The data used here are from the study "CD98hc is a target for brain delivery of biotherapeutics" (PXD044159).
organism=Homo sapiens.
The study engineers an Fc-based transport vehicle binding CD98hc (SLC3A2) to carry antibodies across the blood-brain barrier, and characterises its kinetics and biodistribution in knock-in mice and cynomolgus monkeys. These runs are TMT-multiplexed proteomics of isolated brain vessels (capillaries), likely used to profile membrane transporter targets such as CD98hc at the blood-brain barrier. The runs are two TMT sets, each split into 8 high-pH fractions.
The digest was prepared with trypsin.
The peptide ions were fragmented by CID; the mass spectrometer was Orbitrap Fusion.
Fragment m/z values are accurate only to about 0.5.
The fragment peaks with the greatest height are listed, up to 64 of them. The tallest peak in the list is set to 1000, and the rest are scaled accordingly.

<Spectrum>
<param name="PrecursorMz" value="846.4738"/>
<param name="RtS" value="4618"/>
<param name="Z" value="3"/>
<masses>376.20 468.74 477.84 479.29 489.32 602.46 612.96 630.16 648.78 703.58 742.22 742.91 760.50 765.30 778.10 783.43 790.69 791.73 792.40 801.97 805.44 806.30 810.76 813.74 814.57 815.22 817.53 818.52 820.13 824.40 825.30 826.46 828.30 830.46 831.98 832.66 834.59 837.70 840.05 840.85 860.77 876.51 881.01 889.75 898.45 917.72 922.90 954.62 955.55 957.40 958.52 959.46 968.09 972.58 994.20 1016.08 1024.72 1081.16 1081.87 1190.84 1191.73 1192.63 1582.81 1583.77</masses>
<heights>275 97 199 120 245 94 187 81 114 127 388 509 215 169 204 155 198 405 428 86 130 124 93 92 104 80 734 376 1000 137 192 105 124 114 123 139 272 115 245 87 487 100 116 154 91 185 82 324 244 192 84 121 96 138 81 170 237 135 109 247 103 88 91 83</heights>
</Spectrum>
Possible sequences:
- (tmt)-IMRPDDANVAGNVHGGTILK(tmt) as its M+1 isotope	85%
Chemical formula: C104[13C]8H188N30[15N]2O32S
Theoretical neutral mass: 2535.3997 Da
Explained intensity: 47%
Precursor neutral mass: 2536.400 Da (M+1 peak)
Peak identities:
* 817.53 = y6
* 860.77 = b14 2+
* 792.40 = b13 2+
* 742.22 = b12 2+
* 818.52 = y6 M+1
* 954.62 = y7
* 376.20 = y1
* 489.32 = y2
* 955.55 = y7 M+1
* 1024.72 = b18 2+
* 760.50 = y5
* 477.84 = y7 2+
* 790.69 = y14 2+
* 957.40 = b6
* 612.96 = y10 2+
* 917.72 = b16 2+
* 824.40 = b5-H2O
* 1081.16 = b19 2+
* 703.58 = y4
* 479.29 = b6 2+
* 968.09 = b17 2+
* 602.46 = y3
* 1582.81 = b13
* 958.52 = b6 M+1
* 1583.77 = b13 M+1